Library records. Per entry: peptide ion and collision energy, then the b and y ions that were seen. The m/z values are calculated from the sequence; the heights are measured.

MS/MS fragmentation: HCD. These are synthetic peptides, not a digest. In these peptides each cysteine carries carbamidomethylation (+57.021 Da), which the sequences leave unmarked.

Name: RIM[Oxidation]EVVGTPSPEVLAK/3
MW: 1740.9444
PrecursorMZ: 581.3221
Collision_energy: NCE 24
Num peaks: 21
147.113 23 y1
218.150 15 y2
273.639 17 b4++
323.173 126 b5++
328.703 99 y6++
372.707 72 b6++
401.218 121 b7++
420.745 849 y8++
451.742 178 b8++
471.269 75 y9++
546.270 124 b4
645.339 378 b5
656.398 314 y6
743.430 152 y7
744.407 411 b6
798.427 58 b15++
801.429 387 b7
840.483 999 y8
902.476 500 b8
998.552 168 y10
1097.620 25 y11

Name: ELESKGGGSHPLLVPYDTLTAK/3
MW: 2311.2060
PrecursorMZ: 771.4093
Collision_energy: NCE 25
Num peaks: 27
147.113 101 y1
218.150 57 y2
243.134 130 b2
319.198 48 y3
372.177 84 b3
454.740 70 y8++
459.209 46 b4
491.733 158 b10++
533.329 141 y5
540.259 71 b11++
587.304 52 b5
596.801 303 b12++
648.356 54 y6
653.344 479 b13++
665.884 320 y12++
702.878 531 b14++
863.462 189 y17++
890.449 105 b17++
908.472 999 y8
927.510 58 y18++
940.973 58 b18++
971.026 111 y19++
982.459 306 b10
1007.541 279 y9
1035.547 98 y20++
1120.625 159 y10
1330.762 93 y12

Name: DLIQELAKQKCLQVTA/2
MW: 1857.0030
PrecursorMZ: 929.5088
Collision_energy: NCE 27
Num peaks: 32
191.103 124 y2
229.118 595 b2
290.171 64 y3
342.202 463 b3
418.230 191 y4
470.261 227 b4
531.314 36 y5
599.304 646 b5
630.361 38 y11++
664.356 113 b11++
691.344 88 y6
694.882 51 y12++
712.388 448 b6
720.898 151 b12++
758.911 239 y13++
783.425 399 b7
784.927 526 b13++
815.453 152 y14++
819.439 190 y7
834.461 999 b14++
871.995 153 y15++
884.985 518 b15++
911.520 147 b8
947.498 180 y8
1039.578 213 b9
1075.593 219 y9
1146.630 228 y10
1167.673 138 b10
1259.714 131 y11
1327.704 56 b11
1388.757 39 y12
1440.788 54 b12

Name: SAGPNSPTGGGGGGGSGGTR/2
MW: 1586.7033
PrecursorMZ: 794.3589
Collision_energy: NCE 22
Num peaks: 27
175.119 17 y1
333.188 15 y3
390.210 31 y4
427.194 68 b5
514.226 180 b6
534.263 26 y6
537.750 25 y14++
591.284 25 y7
611.278 15 b7
648.306 30 y8
686.814 300 y17++
705.327 30 y9
712.326 43 b8
715.324 999 y18++
750.843 27 y19++
762.349 54 y10
769.348 26 b9
819.370 61 y11
826.369 28 b10
876.392 80 y12
883.390 17 b11
940.412 16 b12
977.440 39 y13
1074.492 365 y14
1161.524 96 y15
1198.508 18 b16
1413.599 16 b19

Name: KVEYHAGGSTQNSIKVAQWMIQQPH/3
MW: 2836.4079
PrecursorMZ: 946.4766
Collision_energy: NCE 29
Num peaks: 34
156.077 500 y1
228.171 29 b2
253.130 999 y2
357.213 75 b3
381.188 221 y3
509.247 105 y4
520.277 67 b4
622.331 108 y5
636.802 44 b12++
657.336 197 b5
680.318 218 b13++
728.373 252 b6
736.860 158 b14++
753.371 120 y6
800.908 106 b15++
850.442 262 b16++
885.960 179 b17++
929.448 48 b9
939.451 132 y7
949.990 189 b18++
1043.029 143 b19++
1055.529 181 y19++
1067.509 52 y8
1091.047 126 y20++
1108.549 249 b20++
1138.546 168 y9
1159.577 162 y21++
1165.092 181 b21++
1229.121 121 b22++
1237.615 163 y10
1241.108 57 y22++
1272.597 47 b12
1293.150 178 b23++
1472.713 61 b14

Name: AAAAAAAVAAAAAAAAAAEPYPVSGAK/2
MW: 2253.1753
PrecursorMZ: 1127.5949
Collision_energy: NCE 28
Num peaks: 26
356.193 130 b5
362.203 139 y4
427.230 237 b6
498.267 420 b7
558.325 449 y6
597.336 443 b8
668.373 906 b9
739.410 941 b10
810.447 616 b11
818.441 999 y8
881.484 757 b12
947.483 485 y9
952.521 665 b13
1018.520 557 y10
1023.558 480 b14
1089.557 774 y11
1094.595 322 b15
1160.595 481 y12
1165.632 191 b16
1231.632 637 y13
1236.670 274 b17
1302.669 501 y14
1373.706 346 y15
1444.743 350 y16
1515.780 379 y17
1586.817 336 y18

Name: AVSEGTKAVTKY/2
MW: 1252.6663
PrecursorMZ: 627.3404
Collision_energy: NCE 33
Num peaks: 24
171.113 728 b2
182.081 133 y1
258.145 196 b3
310.176 417 y2
387.187 36 b4
411.224 202 y3
434.250 90 y8++
498.772 89 y9++
510.292 89 y4
536.803 40 b11++
542.288 999 y10++
545.257 61 b6
581.329 156 y5
591.822 204 y11++
673.352 555 b7
709.424 101 y6
744.389 252 b8
810.472 80 y7
843.457 288 b9
867.493 471 y8
944.505 218 b10
996.536 192 y9
1072.600 23 b11
1083.568 960 y10

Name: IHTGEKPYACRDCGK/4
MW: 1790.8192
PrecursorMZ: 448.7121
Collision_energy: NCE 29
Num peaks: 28
147.113 107 y1
204.134 47 y2
251.150 483 b2
352.198 55 b3
364.165 163 y3
376.164 464 y9+++
409.219 27 b4
418.862 29 y10+++
433.684 172 y7++
463.740 14 b8++
479.192 14 y4
480.883 123 y12+++
499.259 17 b9++
514.566 865 y13+++
538.262 112 b5
549.245 73 b14+++
560.252 383 y14+++
563.742 999 y9++
627.790 90 y10++
635.293 18 y5
666.357 19 b6
692.311 39 y11++
720.822 74 y12++
771.345 71 y13++
795.324 37 y6
866.361 89 y7
1029.424 34 y8
1126.477 42 y9